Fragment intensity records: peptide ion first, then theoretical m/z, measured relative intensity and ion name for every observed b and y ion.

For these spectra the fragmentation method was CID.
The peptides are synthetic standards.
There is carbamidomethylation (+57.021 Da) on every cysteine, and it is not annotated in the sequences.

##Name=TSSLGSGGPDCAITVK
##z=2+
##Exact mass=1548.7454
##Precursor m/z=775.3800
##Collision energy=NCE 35
246.181 = 46 "y2"
276.119 = 22 "b3"
347.229 = 441 "y3"
389.203 = 44 "b4"
446.225 = 42 "b5"
452.234 = 31 "y8 2+"
460.313 = 114 "y4"
509.255 = 18 "y10 2+"
531.350 = 96 "y5"
533.257 = 55 "b6"
552.771 = 45 "y11 2+"
581.282 = 117 "y12 2+"
590.278 = 65 "b7"
637.824 = 382 "y13 2+"
647.299 = 66 "b8"
681.340 = 626 "y14 2+"
691.381 = 155 "y6"
724.856 = 41 "y15 2+"
744.352 = 57 "b9"
806.408 = 17 "y7"
859.379 = 83 "b10"
903.460 = 619 "y8"
960.482 = 784 "y9"
1017.503 = 999 "y10"
1019.410 = 64 "b11"
1090.447 = 41 "b12"
1104.535 = 596 "y11"
1161.557 = 981 "y12"
1203.531 = 360 "b13"
1274.641 = 50 "y13"
1304.579 = 67 "b14"
1361.673 = 24 "y14"
1403.647 = 205 "b15"

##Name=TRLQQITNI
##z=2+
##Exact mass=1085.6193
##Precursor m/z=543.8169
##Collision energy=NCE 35
246.145 = 308 "y2"
258.156 = 64 "b2"
314.182 = 4 "b5 2+"
347.193 = 458 "y3"
370.724 = 80 "b6 2+"
371.240 = 55 "b3"
421.248 = 129 "b7 2+"
460.277 = 366 "y4"
478.270 = 602 "b8 2+"
493.293 = 2 "y8 2+"
499.299 = 288 "b4"
588.335 = 156 "y5"
627.357 = 308 "b5"
716.394 = 22 "y6"
740.441 = 999 "b6"
829.478 = 100 "y7"
841.489 = 664 "b7"
955.532 = 88 "b8"
985.579 = 1 "y8"

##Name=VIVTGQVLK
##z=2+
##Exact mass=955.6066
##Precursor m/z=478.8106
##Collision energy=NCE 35
147.113 = 11 "y1"
213.160 = 302 "b2"
260.197 = 17 "y2"
312.228 = 84 "b3"
359.265 = 7 "y3"
372.734 = 56 "y7 2+"
413.276 = 60 "b4"
429.276 = 9 "y8 2+"
487.324 = 9 "y4"
544.345 = 110 "y5"
598.356 = 8 "b6"
645.393 = 236 "y6"
697.424 = 14 "b7"
744.461 = 999 "y7"
810.508 = 46 "b8"
857.545 = 12 "y8"

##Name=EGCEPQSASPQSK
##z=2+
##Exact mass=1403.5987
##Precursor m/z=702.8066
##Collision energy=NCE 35
234.145 = 27 "y2"
309.166 = 1 "y6 2+"
347.102 = 41 "b3"
362.203 = 13 "y3"
459.256 = 577 "y4"
465.238 = 191 "y9 2+"
476.145 = 109 "b4"
529.759 = 22 "y10 2+"
546.288 = 780 "y5"
573.197 = 7 "b5"
609.775 = 88 "y11 2+"
617.325 = 157 "y6"
638.285 = 14 "y12 2+"
788.288 = 33 "b7"
832.416 = 29 "y8"
859.325 = 190 "b8"
929.469 = 999 "y9"
946.357 = 159 "b9"
1043.410 = 3 "b10"
1058.511 = 99 "y10"
1171.468 = 25 "b11"
1218.542 = 3 "y11"
1258.500 = 19 "b12"
1275.563 = 1 "y12"

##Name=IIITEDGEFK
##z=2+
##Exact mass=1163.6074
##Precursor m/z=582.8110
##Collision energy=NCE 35
227.175 = 241 "b2"
294.181 = 26 "y2"
298.140 = 1 "y5 2+"
340.259 = 65 "b3"
413.185 = 6 "y7 2+"
423.224 = 19 "y3"
441.307 = 34 "b4"
469.727 = 83 "y8 2+"
480.245 = 22 "y4"
526.269 = 13 "y9 2+"
570.350 = 27 "b5"
595.272 = 53 "y5"
685.377 = 15 "b6"
724.315 = 109 "y6"
742.398 = 6 "b7"
825.362 = 357 "y7"
871.441 = 21 "b8"
938.447 = 999 "y8"
1018.509 = 15 "b9"
1051.531 = 26 "y9"

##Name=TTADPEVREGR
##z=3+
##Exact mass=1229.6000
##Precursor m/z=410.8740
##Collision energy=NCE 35
175.119 = 51 "y1"
181.095 = 1 "y3 2+"
203.103 = 111 "b2"
232.140 = 9 "y2"
259.146 = 1 "y4 2+"
274.140 = 3 "b3"
308.680 = 114 "y5 2+"
361.183 = 2 "y3"
373.201 = 3 "y6 2+"
389.167 = 56 "b4"
421.728 = 426 "y7 2+"
479.241 = 60 "y8 2+"
486.219 = 1 "b5"
500.241 = 6 "b9 2+"
514.760 = 999 "y9 2+"
517.284 = 2 "y4"
565.283 = 70 "y10 2+"
615.262 = 13 "b6"
616.353 = 5 "y5"
714.330 = 1 "b7"
842.448 = 1 "y7"
870.432 = 1 "b8"

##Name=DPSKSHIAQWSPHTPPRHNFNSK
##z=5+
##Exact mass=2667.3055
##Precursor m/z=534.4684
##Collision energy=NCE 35
213.087 = 97 "b2"
218.106 = 26 "b6 3+"
234.145 = 19 "y2"
248.132 = 23 "y4 2+"
249.458 = 20 "y6 3+"
255.801 = 13 "b7 3+"
258.127 = 21 "b5 2+"
279.480 = 12 "b8 3+"
300.119 = 40 "b3"
301.491 = 16 "y7 3+"
305.153 = 16 "y5 2+"
322.166 = 15 "b9 3+"
326.656 = 108 "b6 2+"
333.842 = 12 "y8 3+"
348.188 = 41 "y3"
366.193 = 74 "y9 3+"
383.198 = 180 "b7 2+"
384.193 = 66 "b10 3+"
399.876 = 75 "y10 3+"
413.204 = 38 "b11 3+"
418.717 = 225 "b8 2+"
428.214 = 61 "b4"
445.554 = 77 "b12 3+"
445.562 = 77 "y11 3+"
451.733 = 54 "y7 2+"
477.913 = 422 "y12 3+"
482.746 = 185 "b9 2+"
491.241 = 380 "b13 3+"
495.256 = 183 "y4"
500.260 = 169 "y8 2+"
506.924 = 171 "y13 3+"
524.923 = 148 "b14 3+"
548.786 = 946 "y9 2+"
568.950 = 265 "y14 3+"
589.625 = 199 "b16 3+"
599.310 = 999 "y10 2+"
609.299 = 205 "y5"
611.636 = 608 "y15 3+"
619.302 = 250 "b11 2+"
652.305 = 389 "b6"
667.828 = 313 "b12 2+"
667.839 = 313 "y11 2+"
673.010 = 238 "y17 3+"
687.345 = 139 "b18 3+"
716.366 = 533 "y12 2+"
718.696 = 71 "y18 3+"
725.359 = 52 "b19 3+"
736.357 = 148 "b13 2+"
746.358 = 66 "y6"
759.882 = 118 "y13 2+"
765.389 = 136 "b7"
774.382 = 171 "b20 3+"
790.405 = 27 "y20 3+"
812.397 = 9 "b21 3+"
819.416 = 27 "y21 3+"
835.408 = 38 "b15 2+"
836.426 = 53 "b8"
841.407 = 20 "b22 3+"
852.921 = 396 "y14 2+"
883.934 = 3 "b16 2+"
902.459 = 18 "y7"
916.951 = 17 "y15 2+"
952.469 = 32 "y16 2+"
964.485 = 10 "b9"
999.512 = 4 "y8"
1009.011 = 8 "y17 2+"
1030.514 = 2 "b18 2+"
1087.536 = 2 "b19 2+"
1096.565 = 21 "y9"
1197.612 = 9 "y10"
1218.091 = 1 "b21 2+"
1237.596 = 1 "b11"
1471.708 = 1 "b13"

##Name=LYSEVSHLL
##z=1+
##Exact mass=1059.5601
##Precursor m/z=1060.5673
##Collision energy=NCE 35
364.187 = 3 "b3"
382.245 = 37 "y3"
469.277 = 58 "y4"
493.229 = 3 "b4"
568.345 = 21 "y5"
592.298 = 9 "b5"
679.330 = 14 "b6"
697.388 = 18 "y6"
784.420 = 53 "y7"
816.389 = 263 "b7"
929.473 = 999 "b8"
947.483 = 49 "y8"

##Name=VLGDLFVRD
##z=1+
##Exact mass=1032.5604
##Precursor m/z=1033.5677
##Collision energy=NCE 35
290.146 = 3 "y2"
385.208 = 15 "b4"
389.214 = 14 "y3"
498.292 = 12 "b5"
536.283 = 22 "y4"
645.361 = 48 "b6"
649.367 = 999 "y5"
744.429 = 39 "b7"
764.394 = 23 "y6"
821.415 = 29 "y7"
900.530 = 305 "b8"
934.499 = 13 "y8"